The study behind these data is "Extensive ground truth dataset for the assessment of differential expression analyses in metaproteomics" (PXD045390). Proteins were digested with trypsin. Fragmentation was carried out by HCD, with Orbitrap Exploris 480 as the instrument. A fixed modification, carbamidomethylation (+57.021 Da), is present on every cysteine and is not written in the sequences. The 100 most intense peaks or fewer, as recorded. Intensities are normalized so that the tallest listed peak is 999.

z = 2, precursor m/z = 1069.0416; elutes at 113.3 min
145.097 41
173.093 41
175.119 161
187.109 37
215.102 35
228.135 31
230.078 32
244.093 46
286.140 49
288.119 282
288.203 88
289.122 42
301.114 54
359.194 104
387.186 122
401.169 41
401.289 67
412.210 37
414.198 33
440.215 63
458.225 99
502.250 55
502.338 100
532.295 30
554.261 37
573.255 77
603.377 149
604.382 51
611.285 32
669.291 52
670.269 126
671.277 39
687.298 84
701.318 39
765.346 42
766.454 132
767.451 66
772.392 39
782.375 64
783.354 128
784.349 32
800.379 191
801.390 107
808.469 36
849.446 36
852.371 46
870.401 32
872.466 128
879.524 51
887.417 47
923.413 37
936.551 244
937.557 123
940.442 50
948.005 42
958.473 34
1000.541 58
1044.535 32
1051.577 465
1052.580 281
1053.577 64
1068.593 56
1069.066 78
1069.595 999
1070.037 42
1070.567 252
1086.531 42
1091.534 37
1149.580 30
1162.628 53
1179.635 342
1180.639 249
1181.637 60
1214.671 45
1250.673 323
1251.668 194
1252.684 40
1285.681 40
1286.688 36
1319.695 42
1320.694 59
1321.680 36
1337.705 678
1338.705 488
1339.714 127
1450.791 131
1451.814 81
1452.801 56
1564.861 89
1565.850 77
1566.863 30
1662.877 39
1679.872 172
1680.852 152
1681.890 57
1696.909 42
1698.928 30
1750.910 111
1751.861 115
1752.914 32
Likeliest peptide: TADVADNLSAQN[+0.9840]GLYTTLIR (very strong, 99%)
Mods: deamidation on N12 | Molecular formula: C91H149N25O34 | Error: -0.6 ppm | Share of listed intensity explained: 68% | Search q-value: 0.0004
Annotation: 145.097 -> a2 | 173.093 -> b2 | 175.119 -> y1 | 187.109 -> int. DV-CO | 215.102 -> int. DV | 228.135 -> int. NL | 230.078 -> int. DN | 244.093 -> int. QN[+0.9840] | 286.140 -> int. ADV | 288.119 -> b3 | 288.203 -> y2 | 289.122 -> b3 M+1 | 301.114 -> int. ADN | 359.194 -> a4 | 387.186 -> b4 | 401.169 -> int. DVAD | 401.289 -> y3 | 414.198 -> int. ADNL | 440.215 -> b5-H2O | 458.225 -> b5 | 502.338 -> y4 | 573.255 -> b6 | 603.377 -> y5 | 604.382 -> y5 M+1 | 669.291 -> b7-H2O | 670.269 -> b7-NH3 | 671.277 -> b7-NH3 M+1 | 687.298 -> b7 | 766.454 -> y6 | 767.451 -> y6 M+1 | 782.375 -> b8-H2O | 783.354 -> b8-NH3 | 800.379 -> b8 | 870.401 -> b9-NH3 | 879.524 -> y7 | 887.417 -> b9 | 936.551 -> y8 | 937.557 -> y8 M+1 | 940.442 -> b10-H2O | 1051.577 -> y9 | 1052.580 -> y9 M+1 | 1053.577 -> y9 M+2 | 1162.628 -> y10-NH3 | 1179.635 -> y10 | 1180.639 -> y10 M+1 | 1181.637 -> y10 M+2 | 1250.673 -> y11 | 1251.668 -> y11 M+1 | 1319.695 -> y12-H2O | 1320.694 -> y12-NH3 | 1337.705 -> y12 | 1338.705 -> y12 M+1 | 1339.714 -> y12 M+2 | 1450.791 -> y13 | 1564.861 -> y14 | 1679.872 -> y15 | 1750.910 -> y16